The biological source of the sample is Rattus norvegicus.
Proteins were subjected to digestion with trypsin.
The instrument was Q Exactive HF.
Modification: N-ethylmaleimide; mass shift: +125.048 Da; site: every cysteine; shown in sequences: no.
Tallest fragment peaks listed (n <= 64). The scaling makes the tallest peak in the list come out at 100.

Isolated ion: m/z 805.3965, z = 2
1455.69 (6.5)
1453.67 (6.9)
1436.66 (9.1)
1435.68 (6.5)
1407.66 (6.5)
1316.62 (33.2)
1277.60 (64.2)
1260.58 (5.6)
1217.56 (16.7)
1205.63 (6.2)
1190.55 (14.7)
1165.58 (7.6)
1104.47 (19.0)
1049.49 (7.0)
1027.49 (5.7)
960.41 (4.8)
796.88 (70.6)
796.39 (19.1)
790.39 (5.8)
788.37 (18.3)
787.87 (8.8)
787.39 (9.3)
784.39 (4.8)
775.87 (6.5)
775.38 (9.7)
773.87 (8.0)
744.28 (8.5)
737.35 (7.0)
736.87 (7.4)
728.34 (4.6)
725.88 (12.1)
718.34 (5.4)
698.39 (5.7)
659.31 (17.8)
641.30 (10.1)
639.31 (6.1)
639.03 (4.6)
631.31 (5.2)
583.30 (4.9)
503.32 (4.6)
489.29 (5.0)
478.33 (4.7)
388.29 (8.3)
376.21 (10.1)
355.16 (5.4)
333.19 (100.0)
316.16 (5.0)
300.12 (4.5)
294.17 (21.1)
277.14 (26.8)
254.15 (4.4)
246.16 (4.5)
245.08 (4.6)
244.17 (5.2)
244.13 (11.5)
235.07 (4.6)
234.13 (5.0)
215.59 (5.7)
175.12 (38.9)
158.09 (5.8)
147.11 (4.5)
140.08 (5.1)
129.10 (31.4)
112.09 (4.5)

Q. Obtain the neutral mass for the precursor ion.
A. Take the m/z, subtract 1.00728, multiply what remains by 2, and you get 1608.778 Da.

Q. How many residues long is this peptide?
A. It has 14 residues.

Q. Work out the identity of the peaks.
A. 333.19 = y3 | 796.88 = p-NH3 2+ | 1277.60 = b11 | 175.12 = y1 | 1316.62 = y12 | 277.14 = b2-NH3 | 294.17 = b2 | 796.39 = p-H2O 2+ | 1104.47 = y10 | 1217.56 = y11 | 376.21 = b3-NH3 | 736.87 = y13 2+ | 1049.49 = b9 | 1455.69 = y13-NH3 | 1435.68 = b13 | 639.31 = b11 2+ | 158.09 = y1-NH3 | 1260.58 = b11-NH3 | 718.34 = b13 2+ | 489.29 = b4-NH3 | 316.16 = y3-NH3 | 960.41 = y8 | 112.09 = immonium R-NH3 | 246.16 = y2

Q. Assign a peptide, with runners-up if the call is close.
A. HRVIGSGCNLDSAR
Confidence: 0.99

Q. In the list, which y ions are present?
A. y1, y2, y3, y8, y10, y11, y12 and y13.